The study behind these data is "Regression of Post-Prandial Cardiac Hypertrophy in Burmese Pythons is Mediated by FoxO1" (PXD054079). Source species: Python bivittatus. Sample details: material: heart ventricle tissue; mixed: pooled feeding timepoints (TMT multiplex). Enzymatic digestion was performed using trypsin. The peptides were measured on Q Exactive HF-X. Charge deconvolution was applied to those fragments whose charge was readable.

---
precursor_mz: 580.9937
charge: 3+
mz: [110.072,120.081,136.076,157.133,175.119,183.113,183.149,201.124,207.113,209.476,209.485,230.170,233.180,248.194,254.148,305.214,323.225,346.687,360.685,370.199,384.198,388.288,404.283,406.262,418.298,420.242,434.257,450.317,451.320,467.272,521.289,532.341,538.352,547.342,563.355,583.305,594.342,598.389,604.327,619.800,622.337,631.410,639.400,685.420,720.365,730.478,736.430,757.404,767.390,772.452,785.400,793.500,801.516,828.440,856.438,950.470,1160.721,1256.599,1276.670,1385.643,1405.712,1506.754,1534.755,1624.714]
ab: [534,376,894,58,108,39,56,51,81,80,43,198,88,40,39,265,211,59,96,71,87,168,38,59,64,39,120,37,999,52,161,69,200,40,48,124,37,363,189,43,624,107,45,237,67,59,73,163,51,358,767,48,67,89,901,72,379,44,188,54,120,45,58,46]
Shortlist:
#1 (tmtpro)-TDTYAISSFK(tmtpro) [99%]
Monoisotopic mass: 1739.9591 Da
Mass error: +0.1 ppm
Cleavages seen: 9 of 9
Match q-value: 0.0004
Order taken from the database: none
Annotation: [(120.081, "F immonium"), (136.076, "Y immonium"), (183.113, "int. IS-H2O"), (201.124, "int. IS"), (305.214, "tag ion"), (406.262, "b1"), (451.320, "y1"), (521.289, "b2"), (594.342, "a3"), (598.389, "y2"), (604.327, "b3-H2O"), (622.337, "b3"), (685.420, "y3"), (757.404, "a4"), (767.390, "b4-H2O"), (772.452, "y4"), (785.400, "b4"), (828.440, "a5"), (856.438, "b5")]